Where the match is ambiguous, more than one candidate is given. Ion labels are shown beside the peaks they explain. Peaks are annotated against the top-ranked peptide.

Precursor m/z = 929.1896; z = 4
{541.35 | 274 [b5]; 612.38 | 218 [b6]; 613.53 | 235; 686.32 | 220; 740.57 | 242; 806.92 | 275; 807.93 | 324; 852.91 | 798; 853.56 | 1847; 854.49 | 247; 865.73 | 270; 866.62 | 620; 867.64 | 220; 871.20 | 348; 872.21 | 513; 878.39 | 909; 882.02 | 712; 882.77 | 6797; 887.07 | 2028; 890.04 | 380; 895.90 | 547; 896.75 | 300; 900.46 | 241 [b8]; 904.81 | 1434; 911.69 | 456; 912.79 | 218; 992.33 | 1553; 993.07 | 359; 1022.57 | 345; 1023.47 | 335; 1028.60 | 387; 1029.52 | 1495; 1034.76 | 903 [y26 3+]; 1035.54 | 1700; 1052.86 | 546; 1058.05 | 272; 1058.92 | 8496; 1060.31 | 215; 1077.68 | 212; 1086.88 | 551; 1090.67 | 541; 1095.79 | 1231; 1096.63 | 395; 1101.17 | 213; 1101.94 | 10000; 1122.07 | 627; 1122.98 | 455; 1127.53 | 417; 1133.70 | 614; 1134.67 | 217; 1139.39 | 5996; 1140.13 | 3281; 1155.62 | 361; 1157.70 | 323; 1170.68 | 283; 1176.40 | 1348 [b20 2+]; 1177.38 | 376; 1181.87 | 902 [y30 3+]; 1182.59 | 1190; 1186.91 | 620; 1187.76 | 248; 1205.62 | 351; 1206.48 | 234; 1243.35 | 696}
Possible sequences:
- VAQLEAQC[Carbamidomethyl]QEPC[Carbamidomethyl]KDTVQIHDITGKDC[Carbamidomethyl]QDIANK as its M+1 isotope, 0.60
- VAQLEAQC[Carbamidomethyl]QEPC[Carbamidomethyl]KDTVQ[Deamidated]IHDITGKDC[Carbamidomethyl]QDIANK, 0.10
- VAQLEAQC[Carbamidomethyl]Q[Deamidated]EPC[Carbamidomethyl]KDTVQIHDITGKDC[Carbamidomethyl]QDIANK, 0.05
- VAQLEAQC[Carbamidomethyl]QEPC[Carbamidomethyl]KDTVQIHDITGKDC[Carbamidomethyl]QDIAN[Deamidated]K, 0.05
From protein: Fibrinogen gamma chain (FGG, P02679)
Protein positions: 154-185
Measured neutral mass: 3712.729 Da (M+1 peak)

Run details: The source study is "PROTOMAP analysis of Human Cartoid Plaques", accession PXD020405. The sample was sourced from Homo sapiens. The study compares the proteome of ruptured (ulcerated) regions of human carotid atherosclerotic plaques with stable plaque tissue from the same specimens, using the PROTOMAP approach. Conditions of this sample: material: carotid atherosclerotic plaque tissue; clinical group: carotid atherosclerosis; method: SDS-PAGE in-gel tryptic digest, label-free LC-MS/MS; fraction: gel band 6. Enzyme used for proteolysis: trypsin. MS/MS fragmentation: CID. Fragment m/z values are accurate only to about 0.5.